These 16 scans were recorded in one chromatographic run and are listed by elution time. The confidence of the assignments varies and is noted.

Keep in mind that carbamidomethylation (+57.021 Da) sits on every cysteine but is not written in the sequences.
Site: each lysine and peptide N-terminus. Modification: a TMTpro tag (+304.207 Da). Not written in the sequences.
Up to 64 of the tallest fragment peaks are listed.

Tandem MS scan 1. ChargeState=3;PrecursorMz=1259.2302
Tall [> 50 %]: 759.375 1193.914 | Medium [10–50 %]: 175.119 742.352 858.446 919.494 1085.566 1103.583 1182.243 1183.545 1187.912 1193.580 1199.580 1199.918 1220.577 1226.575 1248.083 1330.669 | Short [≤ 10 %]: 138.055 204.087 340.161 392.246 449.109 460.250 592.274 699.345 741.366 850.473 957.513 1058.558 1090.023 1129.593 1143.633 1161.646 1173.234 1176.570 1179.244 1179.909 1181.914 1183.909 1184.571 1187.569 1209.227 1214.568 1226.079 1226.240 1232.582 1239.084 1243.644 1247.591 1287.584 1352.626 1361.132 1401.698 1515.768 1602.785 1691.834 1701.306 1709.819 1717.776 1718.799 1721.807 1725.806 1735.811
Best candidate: SSSQRS[+79.9663]PS[+79.9663]PGPNHTSNSSNASNATVVPQNSSAR via the M+1 peak
Reliability: 80%
Could also be: none
Measured neutral mass: 3774.669 Da (M+1 peak)
Peaks accounted for:
y1 175.119
int PQN 340.161
b1 392.246
b6-H3PO4++ 460.250
b8-H3PO4++ 592.274
y7-H2O 741.366
y7-NH3 742.352
y7 759.375
b5 850.473
y8 858.446
b6-H3PO4 919.494
y9 957.513
y10 1058.558
y11 1129.593
b8-H3PO4 1183.545
parent-H3PO4+++ 1226.240
parent-H3PO4+++ 13C 1226.575
y25-NH3++ 1239.084
y12 1243.644
y25++ 1247.591
y25++ 13C 1248.083
y13 1330.669
y14 1401.698
y15 1515.768
y16 1602.785

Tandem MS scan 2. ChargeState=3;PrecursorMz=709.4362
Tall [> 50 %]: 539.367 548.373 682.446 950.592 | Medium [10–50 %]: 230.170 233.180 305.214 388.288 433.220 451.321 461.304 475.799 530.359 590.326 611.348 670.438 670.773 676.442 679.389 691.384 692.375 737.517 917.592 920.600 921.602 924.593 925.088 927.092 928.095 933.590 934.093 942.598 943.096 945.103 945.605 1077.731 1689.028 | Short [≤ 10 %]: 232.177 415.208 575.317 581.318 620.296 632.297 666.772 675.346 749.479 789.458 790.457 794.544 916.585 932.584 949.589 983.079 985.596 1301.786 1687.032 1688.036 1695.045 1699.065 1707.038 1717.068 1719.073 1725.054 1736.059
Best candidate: KGSS[+79.9663]PKPK via the M+1 peak
Reliability: 75%
Could also be: none
Measured neutral mass: 2125.287 Da (M+1 peak)
Peaks accounted for:
tag ion 305.214
y1 451.321
b4-H3PO4++ 475.799
y2-H2O 530.359
y4++ 539.367
y2 548.373
parent-H3PO4+++ 676.442
b1 737.517
b6++ 789.458
b2 794.544
b4-H3PO4 950.592
y4 1077.731

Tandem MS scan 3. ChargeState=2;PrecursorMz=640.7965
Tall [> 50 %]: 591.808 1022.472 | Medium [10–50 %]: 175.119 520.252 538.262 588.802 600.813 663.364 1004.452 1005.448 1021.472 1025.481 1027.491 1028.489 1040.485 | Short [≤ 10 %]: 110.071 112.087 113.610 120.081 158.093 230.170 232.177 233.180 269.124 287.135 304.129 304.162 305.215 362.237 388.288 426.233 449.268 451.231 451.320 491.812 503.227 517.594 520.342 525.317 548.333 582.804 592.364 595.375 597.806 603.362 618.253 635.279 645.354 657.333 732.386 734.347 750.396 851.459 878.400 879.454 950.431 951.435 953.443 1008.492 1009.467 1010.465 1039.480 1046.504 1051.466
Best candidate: GSVDS[+79.9663]FER
Reliability: 99%
Could also be: none
Calculated mass: 1279.5770 Da
Measured neutral mass: 1279.578 Da
Peptide ends: one end was not made by the enzyme
Peaks accounted for:
imm(R-NH3) 112.087
imm(F) 120.081
y1-NH3 158.093
y1 175.119
y2-NH3 287.135
y2 304.162
tag ion 305.215
b1 362.237
b2 449.268
y3 451.231
y4-H3PO4 520.252
a3 520.342
b3 548.333
parent-H3PO4++ 591.808
y5-H3PO4 635.279
b4-H2O 645.354
b4 663.364
b5-H3PO4 732.386
y6-H3PO4 734.347
b6-H3PO4 879.454
b7-H3PO4 1008.492

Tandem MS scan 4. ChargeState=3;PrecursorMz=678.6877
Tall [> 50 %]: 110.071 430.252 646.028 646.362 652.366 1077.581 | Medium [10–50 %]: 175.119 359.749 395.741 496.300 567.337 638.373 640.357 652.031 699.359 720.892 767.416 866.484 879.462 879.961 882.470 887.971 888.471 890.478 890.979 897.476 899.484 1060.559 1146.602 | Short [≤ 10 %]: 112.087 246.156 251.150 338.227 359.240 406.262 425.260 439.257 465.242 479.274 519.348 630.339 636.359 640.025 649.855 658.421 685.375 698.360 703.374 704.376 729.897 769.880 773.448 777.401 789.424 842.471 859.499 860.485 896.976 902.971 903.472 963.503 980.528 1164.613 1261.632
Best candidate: TLRDS[+79.9663]PNVEAAHLAR
Reliability: 99%
Could also be: none
Calculated mass: 2033.0380 Da
Measured neutral mass: 2033.041 Da
Peaks accounted for:
imm(H) 110.071
imm(R-NH3) 112.087
y1 175.119
y2 246.156
int HL 251.150
b3++ 338.227
y3 359.240
b4++ 395.741
b1 406.262
b5-H3PO4++ 430.252
y4-NH3 479.274
y4 496.300
b2 519.348
y5 567.337
y6 638.373
parent-H3PO4+++ 646.028
parent-H3PO4+++ 13C 646.362
b9-H3PO4++ 649.855
b3-NH3 658.421
b10-H3PO4++ 685.375
b11-H3PO4++ 720.892
y7 767.416
b11++ 769.880
b4-NH3 773.448
b12-H3PO4++ 789.424
b5-H3PO4 859.499
y8 866.484
y9-NH3 963.503
y9 980.528
y10-NH3 1060.559
y10 1077.581
y11-H3PO4 1146.602
y12-H3PO4 1261.632

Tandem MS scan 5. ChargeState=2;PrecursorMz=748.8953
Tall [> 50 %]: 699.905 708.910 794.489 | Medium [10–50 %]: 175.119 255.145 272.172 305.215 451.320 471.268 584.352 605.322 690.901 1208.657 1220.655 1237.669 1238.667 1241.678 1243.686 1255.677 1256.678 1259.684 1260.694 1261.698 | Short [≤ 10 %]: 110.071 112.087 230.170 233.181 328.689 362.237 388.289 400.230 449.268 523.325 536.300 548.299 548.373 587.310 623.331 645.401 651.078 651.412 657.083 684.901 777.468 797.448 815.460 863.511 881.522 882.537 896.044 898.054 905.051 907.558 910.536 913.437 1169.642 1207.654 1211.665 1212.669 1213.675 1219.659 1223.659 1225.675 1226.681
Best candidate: GSSS[+79.9663]PLLAQPR
Reliability: 95%
Could also be: GSS[+79.9663]SPLLAQPR [5%]
The site of the modification is ambiguous.
Calculated mass: 1495.7720 Da
Measured neutral mass: 1495.776 Da
Peptide ends: one end was not made by the enzyme
Peaks accounted for for the leading candidate:
imm(R-NH3) 112.087
y1 175.119
y2-NH3 255.145
y2 272.172
tag ion 305.215
b1 362.237
y3 400.230
b2 449.268
y4 471.268
int PLLAQ 523.325
b3 536.300
y5 584.352
b4-H3PO4 605.322
parent-H3PO4++ 699.905
y7-NH3 777.468
y7 794.489
b6-H3PO4 815.460
y8-H3PO4 863.511
b6 913.437

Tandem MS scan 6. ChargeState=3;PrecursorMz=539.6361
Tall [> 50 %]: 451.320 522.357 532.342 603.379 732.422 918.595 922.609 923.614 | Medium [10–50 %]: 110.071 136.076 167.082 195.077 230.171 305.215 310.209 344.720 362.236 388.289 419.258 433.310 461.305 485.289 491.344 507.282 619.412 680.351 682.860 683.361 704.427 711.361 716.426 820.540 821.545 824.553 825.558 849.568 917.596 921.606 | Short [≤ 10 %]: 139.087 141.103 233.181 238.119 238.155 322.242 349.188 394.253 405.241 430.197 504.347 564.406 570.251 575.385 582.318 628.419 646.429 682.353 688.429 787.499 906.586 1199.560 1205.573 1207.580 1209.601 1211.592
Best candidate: GVAAEVS[+79.9663]PAK
Reliability: 99%
Could also be: none
Calculated mass: 1615.8832 Da
Measured neutral mass: 1615.886 Da
Peptide ends: one end was not made by the enzyme
Peaks accounted for:
tag ion 305.215
y3++ 310.209
y4-H3PO4++ 344.720
b1 362.236
y5-H3PO4++ 394.253
a2 433.310
y1 451.320
b2 461.305
a3 504.347
y2 522.357
b3 532.342
a4 575.385
b4 603.379
y3 619.412
y4-H3PO4 688.429
a5 704.427
b5 732.422
y5-H3PO4 787.499

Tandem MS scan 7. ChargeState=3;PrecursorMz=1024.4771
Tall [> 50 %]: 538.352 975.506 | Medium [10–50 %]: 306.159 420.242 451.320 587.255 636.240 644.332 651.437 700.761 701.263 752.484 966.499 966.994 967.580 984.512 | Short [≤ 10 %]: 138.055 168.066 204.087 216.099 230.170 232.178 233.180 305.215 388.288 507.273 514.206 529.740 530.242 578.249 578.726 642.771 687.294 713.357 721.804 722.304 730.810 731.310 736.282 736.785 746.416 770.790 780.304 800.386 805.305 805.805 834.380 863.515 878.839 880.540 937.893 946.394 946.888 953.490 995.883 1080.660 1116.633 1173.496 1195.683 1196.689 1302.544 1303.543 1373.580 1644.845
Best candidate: DSHS[+79.9663]SEEDEASSQTDLSQTISK via the M+2 peak
Reliability: 65%
Could also be: DSHSS[+79.9663]EEDEASSQTDLSQTISK via the M+2 peak [30%]
The site of the modification is ambiguous.
Measured neutral mass: 3070.409 Da (M+2 peak)
Peaks accounted for for the leading candidate:
int SQ 216.099
tag ion 305.215
b1 420.242
y1 451.320
b2 507.273
b6++ 514.206
b7-H3PO4++ 529.740
b7-H3PO4++ 13C 530.242
y2 538.352
b7++ 578.726
b8-H3PO4++ 587.255
b8++ 636.240
b3 644.332
y3 651.437
b10-H3PO4++ 687.294
b9++ 700.761
b9++ 13C 701.263
b4-H3PO4 713.357
b11-H3PO4++ 730.810
b11-H3PO4++ 13C 731.310
b10++ 736.282
b10++ 13C 736.785
y4 752.484
b11-H2O++ 770.790
b5-H3PO4 800.386
y5-NH3 863.515
y5 880.540
b15-H3PO4++ 946.394
b15-H3PO4++ 13C 946.888
y6 967.580
y7 1080.660
b8-H3PO4 1173.496
y8 1195.683
y8 13C 1196.689
b9-H3PO4 1302.544
b9-H3PO4 13C 1303.543
b10-H3PO4 1373.580

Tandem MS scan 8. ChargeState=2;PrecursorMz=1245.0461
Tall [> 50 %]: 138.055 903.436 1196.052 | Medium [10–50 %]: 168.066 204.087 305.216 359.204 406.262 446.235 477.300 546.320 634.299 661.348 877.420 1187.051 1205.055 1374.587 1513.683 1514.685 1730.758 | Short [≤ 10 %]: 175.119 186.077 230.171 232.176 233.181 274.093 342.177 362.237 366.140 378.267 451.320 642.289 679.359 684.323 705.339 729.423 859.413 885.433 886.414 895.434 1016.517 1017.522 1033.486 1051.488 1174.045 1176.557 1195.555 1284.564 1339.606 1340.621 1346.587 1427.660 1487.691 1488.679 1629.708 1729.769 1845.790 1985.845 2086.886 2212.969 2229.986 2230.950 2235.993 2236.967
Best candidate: TAS[+79.9663]DTDSSYCIPTAGMSPSR via the M+1 peak
Reliability: 65%
Could also be: TASDT[+79.9663]DSSYCIPTAGMSPSR via the M+1 peak [20%]; TASDTDS[+79.9663]SYCIPTAGMSPSR via the M+1 peak [5%]
The site of the modification is ambiguous.
Measured neutral mass: 2488.078 Da (M+1 peak)
Peaks accounted for for the leading candidate:
y1 175.119
tag ion 305.216
y3-NH3 342.177
y3 359.204
a1 378.267
b1 406.262
y4 446.235
b2 477.300
b3-H3PO4 546.320
y6 634.299
b4-H3PO4 661.348
y7 705.339
b6-H3PO4 877.420
y9-H2O 885.433
y9-NH3 886.414
y9 903.436
y10 1016.517
y10 13C 1017.522
b8-H3PO4 1051.488
y11 1176.557
parent-H3PO4++ 1195.555
parent-H3PO4++ 13C 1196.052
y12 1339.606
y12 13C 1340.621
b10-H3PO4 1374.587
y14 1513.683
y14 13C 1514.685
y16 1729.769
y16 13C 1730.758

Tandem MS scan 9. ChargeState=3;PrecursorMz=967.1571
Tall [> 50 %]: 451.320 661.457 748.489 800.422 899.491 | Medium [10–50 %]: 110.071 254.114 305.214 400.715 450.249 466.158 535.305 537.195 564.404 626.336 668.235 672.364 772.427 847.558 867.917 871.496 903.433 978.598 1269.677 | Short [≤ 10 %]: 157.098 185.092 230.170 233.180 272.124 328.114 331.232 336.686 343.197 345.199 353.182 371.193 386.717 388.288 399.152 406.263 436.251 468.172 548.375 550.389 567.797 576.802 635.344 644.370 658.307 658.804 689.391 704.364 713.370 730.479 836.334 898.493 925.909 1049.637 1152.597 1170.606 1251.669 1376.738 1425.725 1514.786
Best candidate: TEHQVPSSVSS[+79.9663]PDDAMVSPLK
Reliability: 80%
Could also be: TEHQVPSSVS[+79.9663]SPDDAMVSPLK [15%]
The site of the modification is ambiguous.
Measured neutral mass: 2898.449 Da
Peaks accounted for for the leading candidate:
imm(H) 110.071
int PS-CO 157.098
int PS 185.092
int PSS-H2O 254.114
int PSS 272.124
tag ion 305.214
int PDD 328.114
y3++ 331.232
b3++ 336.686
int VPSS 371.193
int PDDA 399.152
b4++ 400.715
b1 406.263
b5++ 450.249
y1 451.320
b2 535.305
y2 564.404
b8-H2O++ 576.802
b9-H2O++ 626.336
b9++ 635.344
a3 644.370
y3 661.457
b3 672.364
b11-H3PO4++ 713.370
y4-H2O 730.479
y4 748.489
a4 772.427
b4 800.422
y5 847.558
a5 871.496
b5 899.491
b14++ 925.909
y6 978.598
y7 1049.637
b8-H2O 1152.597
b8 1170.606
b9-H2O 1251.669
b9 1269.677
y10 1376.738
b11-H3PO4 1425.725

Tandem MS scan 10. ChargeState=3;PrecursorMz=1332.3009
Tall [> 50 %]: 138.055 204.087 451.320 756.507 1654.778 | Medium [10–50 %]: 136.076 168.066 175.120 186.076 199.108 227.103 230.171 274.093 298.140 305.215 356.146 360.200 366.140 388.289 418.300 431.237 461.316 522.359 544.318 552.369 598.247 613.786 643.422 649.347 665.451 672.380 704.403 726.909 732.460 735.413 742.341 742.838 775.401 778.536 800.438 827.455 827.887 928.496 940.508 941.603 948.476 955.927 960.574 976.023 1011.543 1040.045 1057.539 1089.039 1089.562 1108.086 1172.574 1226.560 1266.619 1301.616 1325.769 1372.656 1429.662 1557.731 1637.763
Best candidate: RLS[+79.9663]LPNTAWGSPSPEAAGYPGAGAEDEQQQLAANR via the M+1 peak
Reliability: 70%
Could also be: RLSLPNTAWGS[+79.9663]PSPEAAGYPGAGAEDEQQQLAANR via the M+1 peak [10%]; RLSLPNT[+79.9663]AWGSPSPEAAGYPGAGAEDEQQQLAANR via the M+1 peak [5%]
The site of the modification is ambiguous.
Measured neutral mass: 3993.881 Da (M+1 peak)
Peaks accounted for for the leading candidate:
imm(Y) 136.076
y1 175.120
int PE-CO 199.108
int PE 227.103
int PEA 298.140
tag ion 305.215
y3 360.200
y4 431.237
b1 461.316
y5 544.318
b3-H3PO4 643.422
y6 672.380
b11-H3PO4++ 735.413
y14-NH3++ 742.341
y14-NH3++ 13C 742.838
b4-H3PO4 756.507
b11-H2O++ 775.401
y7 800.438
b13-H3PO4++ 827.455
y16++ 827.887
y8 928.496
b15-H3PO4++ 940.508
b16-H3PO4++ 976.023
b17-H3PO4++ 1011.543
b18-H3PO4++ 1040.045
y9 1057.539
b18++ 1089.039
y10 1172.574
y11 1301.616
b9-H3PO4 1325.769
y12 1372.656
y13 1429.662
y15 1557.731
y16-NH3 1637.763
y16 1654.778

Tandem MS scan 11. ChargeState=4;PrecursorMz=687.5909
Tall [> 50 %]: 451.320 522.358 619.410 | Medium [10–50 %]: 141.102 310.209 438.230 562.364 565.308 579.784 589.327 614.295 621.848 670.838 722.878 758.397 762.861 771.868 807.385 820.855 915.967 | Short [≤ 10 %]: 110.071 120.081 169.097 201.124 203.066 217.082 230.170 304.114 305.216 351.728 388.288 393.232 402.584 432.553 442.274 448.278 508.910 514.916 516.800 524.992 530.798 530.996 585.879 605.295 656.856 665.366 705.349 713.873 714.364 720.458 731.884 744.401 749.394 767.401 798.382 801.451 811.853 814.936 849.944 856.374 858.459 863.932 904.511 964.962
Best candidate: TRPGS[+79.9663]FQS[+79.9663]LSDALSDTPAK via the M+1 peak
Reliability: 95%
Could also be: none
Calculated mass: 2745.3273 Da
Measured neutral mass: 2746.334 Da (M+1 peak)
Peaks accounted for:
imm(F) 120.081
int PA-CO 141.102
int PA 169.097
int LS 201.124
int SD 203.066
int DT 217.082
int SDT 304.114
tag ion 305.216
y3++ 310.209
y4-H2O++ 351.728
b5-H3PO4++ 393.232
y1 451.320
y2 522.358
b7-H3PO4++ 530.798
b2 562.364
b7++ 579.784
b8-H3PO4++ 614.295
y3 619.410
b9-H3PO4++ 670.838
y4 720.458
b11-H3PO4++ 771.868
b12-H3PO4++ 807.385
b11-H2O++ 811.853
b11++ 820.855
b12++ 856.374
b13-H3PO4++ 863.932
y6-H2O 904.511
b15-H3PO4++ 964.962

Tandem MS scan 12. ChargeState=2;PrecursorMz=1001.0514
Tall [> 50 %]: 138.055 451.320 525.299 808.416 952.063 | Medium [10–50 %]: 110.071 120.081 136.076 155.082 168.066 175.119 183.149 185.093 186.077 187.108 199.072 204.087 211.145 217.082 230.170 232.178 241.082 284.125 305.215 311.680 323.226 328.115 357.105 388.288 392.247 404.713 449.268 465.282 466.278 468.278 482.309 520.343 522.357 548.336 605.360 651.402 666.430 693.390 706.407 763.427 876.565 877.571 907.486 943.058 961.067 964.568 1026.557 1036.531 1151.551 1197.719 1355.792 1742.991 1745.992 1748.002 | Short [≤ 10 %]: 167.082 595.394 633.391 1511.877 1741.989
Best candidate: SGVGTGPPS[+79.9663]PIALPPLR via the M+1 peak
Reliability: 99%
Could also be: none
Calculated mass: 1999.0828 Da
Measured neutral mass: 2000.088 Da (M+1 peak)
Peaks accounted for:
y1 175.119
tag ion 305.215
b1 392.247
b2 449.268
y4-NH3 465.282
y4 482.309
a3 520.343
b3 548.336
y5 595.394
b4 605.360
y6 666.430
b5 706.407
b6 763.427
y8 876.565
y8 13C 877.571
b9-H3PO4 1026.557

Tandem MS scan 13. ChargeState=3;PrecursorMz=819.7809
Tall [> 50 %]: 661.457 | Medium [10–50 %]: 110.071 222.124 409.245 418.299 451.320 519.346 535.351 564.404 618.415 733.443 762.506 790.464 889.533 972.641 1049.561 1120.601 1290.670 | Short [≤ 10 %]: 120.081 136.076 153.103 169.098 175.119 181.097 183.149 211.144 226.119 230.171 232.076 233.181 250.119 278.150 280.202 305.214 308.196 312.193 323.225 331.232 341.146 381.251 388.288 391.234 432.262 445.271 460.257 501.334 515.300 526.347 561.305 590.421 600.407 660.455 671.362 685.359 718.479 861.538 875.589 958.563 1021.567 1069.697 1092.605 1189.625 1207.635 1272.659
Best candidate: LTVN[+0.9840]GVCAS[+79.9663]TPPLTPIK
Reliability: 90%
Could also be: none
Calculated mass: 2456.3247 Da
Measured neutral mass: 2456.321 Da
Peaks accounted for:
int PL-CO 183.149
int PL 211.144
int CA 232.076
tag ion 305.214
int PPL 308.196
int PLT 312.193
y3++ 331.232
int TPPL 409.245
b1 418.299
y1 451.320
b2-H2O 501.334
b2 519.346
y7-H2O++ 526.347
y7++ 535.351
y2 564.404
a3 590.421
b3-H2O 600.407
b3 618.415
y3 661.457
b4 733.443
y4 762.506
b5 790.464
a6 861.538
y5 875.589
b6 889.533
y6 972.641
a7 1021.567
b7 1049.561
y7 1069.697
a8 1092.605
b8 1120.601
b9-H3PO4 1189.625
b10-H3PO4 1290.670

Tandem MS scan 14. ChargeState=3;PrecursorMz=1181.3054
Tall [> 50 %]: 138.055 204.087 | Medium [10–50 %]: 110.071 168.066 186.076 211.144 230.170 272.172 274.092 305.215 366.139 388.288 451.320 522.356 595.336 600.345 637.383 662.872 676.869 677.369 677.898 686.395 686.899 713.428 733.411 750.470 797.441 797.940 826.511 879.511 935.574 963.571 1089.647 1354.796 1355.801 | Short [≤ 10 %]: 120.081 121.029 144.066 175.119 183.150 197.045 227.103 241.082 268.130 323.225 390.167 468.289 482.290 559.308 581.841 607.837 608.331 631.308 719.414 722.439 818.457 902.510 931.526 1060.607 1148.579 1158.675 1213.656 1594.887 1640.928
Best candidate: TGHILHPEYLQPLPSTPVS[+79.9663]PIELDAK via the M+1 peak
Reliability: 95%
Could also be: none
Calculated mass: 3539.8926 Da
Measured neutral mass: 3540.894 Da (M+1 peak)
Peaks accounted for:
imm(H) 110.071
tag ion 305.215
int PEY 390.167
y1 451.320
b6++ 482.290
y2 522.356
b8++ 595.336
b3 600.345
int PEYLQ 631.308
y3 637.383
b9++ 676.869
b9++ 13C 677.369
y10-H3PO4++ 677.898
b4 713.428
b10++ 733.411
y4 750.470
b11++ 797.441
b11++ 13C 797.940
b5 826.511
y5 879.511
b13++ 902.510
a6 935.574
b6 963.571
y7 1089.647
y8-H3PO4 1158.675
y10-H3PO4 1354.796
y10-H3PO4 13C 1355.801

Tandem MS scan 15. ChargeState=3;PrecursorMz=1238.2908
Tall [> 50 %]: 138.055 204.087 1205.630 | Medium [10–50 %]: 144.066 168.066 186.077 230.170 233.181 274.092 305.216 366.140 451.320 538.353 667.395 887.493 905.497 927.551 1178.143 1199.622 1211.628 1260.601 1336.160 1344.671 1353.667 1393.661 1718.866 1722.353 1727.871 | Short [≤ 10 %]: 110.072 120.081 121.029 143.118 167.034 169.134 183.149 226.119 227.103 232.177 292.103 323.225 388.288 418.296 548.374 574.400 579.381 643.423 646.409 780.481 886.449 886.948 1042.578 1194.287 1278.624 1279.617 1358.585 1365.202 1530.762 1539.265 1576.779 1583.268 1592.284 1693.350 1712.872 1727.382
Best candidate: IRS[+79.9663]EDEEDLGNARPSAPSTLFDFLESK via the M+1 peak
Reliability: 70%
Could also be: IRS[+79.9663]EDEEDLGN[+0.9840]ARPSAPSTLFDFLESK [20%]
Either deamidation, or the instrument picked a heavier isotope.
Measured neutral mass: 3711.851 Da (M+1 peak)
Peaks accounted for for the leading candidate:
imm(F) 120.081
tag ion 305.216
b1 418.296
y1 451.320
y2 538.353
b2 574.400
b3-H3PO4 643.423
y3 667.395
y4 780.481
b13-H3PO4++ 886.449
b13-H3PO4++ 13C 886.948
b5-H3PO4 887.493
y5 927.551
y6 1042.578
b8-H3PO4 1260.601
b8 1358.585

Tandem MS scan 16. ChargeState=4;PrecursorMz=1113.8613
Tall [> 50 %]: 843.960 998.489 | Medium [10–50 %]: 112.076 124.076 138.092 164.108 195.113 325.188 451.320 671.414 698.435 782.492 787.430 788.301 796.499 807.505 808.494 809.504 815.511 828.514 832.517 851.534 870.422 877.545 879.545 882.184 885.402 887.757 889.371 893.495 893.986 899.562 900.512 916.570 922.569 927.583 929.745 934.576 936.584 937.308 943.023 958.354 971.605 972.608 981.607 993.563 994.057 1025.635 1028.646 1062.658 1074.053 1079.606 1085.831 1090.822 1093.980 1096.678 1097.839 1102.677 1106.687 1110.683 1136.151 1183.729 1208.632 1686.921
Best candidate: VGS[+79.9663]AADIPINISETDLSLLTATVVPPSGREEPCLLK via the M+1 peak
Reliability: 85%
Could also be: VGS[+79.9663]AADIPIN[+0.9840]ISETDLSLLTATVVPPSGREEPCLLK [5%]
Either deamidation, or the instrument picked a heavier isotope.
Calculated mass: 4450.3567 Da
Measured neutral mass: 4451.416 Da (M+1 peak)
Peaks accounted for for the leading candidate:
int PIN 325.188
y1 451.320
b6-H3PO4 787.430
y12++ 843.960
b6 885.402
y13++ 893.495
y22+++ 900.512
y5 934.576
y14++ 943.023
y15++ 993.563
y15++ 13C 994.057
b7 998.489
y17++ 1079.606
y18++ 1136.151
b9 1208.632
y12 1686.921

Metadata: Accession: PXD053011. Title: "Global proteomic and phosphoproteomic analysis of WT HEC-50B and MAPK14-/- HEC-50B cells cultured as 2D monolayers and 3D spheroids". Sample species: Homo sapiens. CSK lysis, reduction/alkylation, LysC/trypsin digestion, TMTpro 16plex labelling, pooling, high pH reversed-phase fractionation, Fe-NTA phosphopeptide enrichment; nanoLC on Aurora C18, 100 min gradient, Orbitrap Exploris 480 turboTMTpro, HCD. Conditions of this sample: strain: HEC-50B; material: cells; time: 12 days culture; extract: phosphopeptides (Fe-NTA enrichment); mixed conditions: wild type and MAPK14 knockout, 2D monolayer and 3D spheroid; fraction: 3. The proteins were cleaved with trypsin. MS2 spectra: HCD, acquired on Orbitrap Exploris 480.